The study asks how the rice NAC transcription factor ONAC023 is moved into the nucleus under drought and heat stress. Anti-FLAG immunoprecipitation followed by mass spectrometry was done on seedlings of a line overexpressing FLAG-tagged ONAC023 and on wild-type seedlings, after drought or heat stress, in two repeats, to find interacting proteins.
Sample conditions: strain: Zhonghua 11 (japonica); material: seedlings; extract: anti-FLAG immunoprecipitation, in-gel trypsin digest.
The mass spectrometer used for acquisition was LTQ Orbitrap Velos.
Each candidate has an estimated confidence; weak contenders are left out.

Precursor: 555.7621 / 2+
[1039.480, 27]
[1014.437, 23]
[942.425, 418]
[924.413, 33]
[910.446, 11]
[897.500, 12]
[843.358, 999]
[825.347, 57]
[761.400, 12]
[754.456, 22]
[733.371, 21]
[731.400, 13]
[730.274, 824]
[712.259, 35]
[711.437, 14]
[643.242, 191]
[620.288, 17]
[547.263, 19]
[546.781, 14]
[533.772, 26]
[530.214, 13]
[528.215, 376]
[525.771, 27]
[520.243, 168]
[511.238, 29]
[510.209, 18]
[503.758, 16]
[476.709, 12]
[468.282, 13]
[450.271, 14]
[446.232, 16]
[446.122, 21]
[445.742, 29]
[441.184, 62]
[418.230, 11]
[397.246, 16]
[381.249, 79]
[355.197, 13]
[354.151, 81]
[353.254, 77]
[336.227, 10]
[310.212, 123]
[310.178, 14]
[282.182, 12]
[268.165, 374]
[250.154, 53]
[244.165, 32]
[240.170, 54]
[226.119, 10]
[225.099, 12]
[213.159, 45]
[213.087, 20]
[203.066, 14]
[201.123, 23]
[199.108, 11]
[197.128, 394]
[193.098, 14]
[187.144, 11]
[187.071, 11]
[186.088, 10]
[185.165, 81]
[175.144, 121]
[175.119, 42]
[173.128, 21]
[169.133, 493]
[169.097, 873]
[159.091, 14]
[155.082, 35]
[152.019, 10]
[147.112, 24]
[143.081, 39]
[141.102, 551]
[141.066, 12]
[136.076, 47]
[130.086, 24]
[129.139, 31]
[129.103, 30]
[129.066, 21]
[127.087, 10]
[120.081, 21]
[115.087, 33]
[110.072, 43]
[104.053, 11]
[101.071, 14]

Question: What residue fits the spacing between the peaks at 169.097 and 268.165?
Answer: Gap: 99.068 | Match: valine (V) | Residue mass: 99.068

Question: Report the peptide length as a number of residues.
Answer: It has 9 residues.

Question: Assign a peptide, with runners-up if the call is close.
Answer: PAVLY(+79.97)QPDK, probability 0.85; APVLY(+79.97)QPDK, probability 0.10
The order of two neighbouring residues is in doubt.

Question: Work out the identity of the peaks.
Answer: Imm-Q = 101.07 | y1-H2O = 129.10 | y1-NH3 = 130.09 | Imm-Y = 136.08 | a2 = 141.10 | y1 = 147.11 | b2 = 169.10 | internal VL-CO = 185.17 | internal PD = 213.09 | internal VL = 213.16 | internal QP = 226.12 | a3 = 240.17 | b3-H2O = 250.15 | b3 = 268.17 | a4 = 353.25 | b4 = 381.25 | y5-H2O = 712.26 | y5 = 730.27 | y6-H2O = 825.35 | y6 = 843.36 | y7-H2O = 924.41 | y7 = 942.43

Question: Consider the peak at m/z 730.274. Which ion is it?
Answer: The peak at m/z 730.274 is y5: the last 5 residues (YQPDK), charge 1+.

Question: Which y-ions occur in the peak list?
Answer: y1, y5, y6 and y7.

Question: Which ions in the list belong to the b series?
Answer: b2, b3 and b4.